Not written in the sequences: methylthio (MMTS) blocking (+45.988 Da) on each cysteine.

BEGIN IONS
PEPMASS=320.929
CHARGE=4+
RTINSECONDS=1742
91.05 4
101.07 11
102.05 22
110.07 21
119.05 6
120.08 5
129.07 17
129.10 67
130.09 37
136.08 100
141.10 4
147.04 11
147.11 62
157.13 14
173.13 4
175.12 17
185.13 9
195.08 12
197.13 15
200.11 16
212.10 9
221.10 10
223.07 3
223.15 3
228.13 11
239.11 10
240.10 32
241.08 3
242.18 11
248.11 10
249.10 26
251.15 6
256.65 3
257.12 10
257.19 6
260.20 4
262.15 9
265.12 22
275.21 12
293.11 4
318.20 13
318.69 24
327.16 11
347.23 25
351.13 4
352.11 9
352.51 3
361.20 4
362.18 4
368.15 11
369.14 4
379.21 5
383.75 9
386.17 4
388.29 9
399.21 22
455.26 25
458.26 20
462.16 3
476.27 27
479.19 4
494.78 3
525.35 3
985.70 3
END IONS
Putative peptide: QQEEIQHIKK (99%)
Mods: none | Calculated mass: 1279.6884 Da | Intensity explained: 40% | Species: Saccharomyces cerevisiae | Residues the ladder does not order: I5-Q6
Marked peaks: 101.07 is a1; 102.05 is immonium E; 110.07 is immonium H; 129.10 is y1-H2O; 130.09 is y1-NH3; 147.11 is y1; 239.11 is b2-H2O; 240.10 is b2-NH3; 257.12 is b2; 257.19 is y2-H2O; 275.21 is y2; 318.69 is y5-NH3++; 368.15 is b3-H2O; 369.14 is b3-NH3; 379.21 is int. IQH; 383.75 is y6++; 386.17 is b3; 388.29 is y3; 525.35 is y4

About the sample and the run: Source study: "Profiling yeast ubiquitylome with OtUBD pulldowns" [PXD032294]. This sample is of Saccharomyces cerevisiae origin. Sample details: material: whole cell lysate, affinity pulldown eluate; medium: YPD; time: mid-exponential phase. Proteolysis was carried out with trypsin. The instrument used was Q Exactive.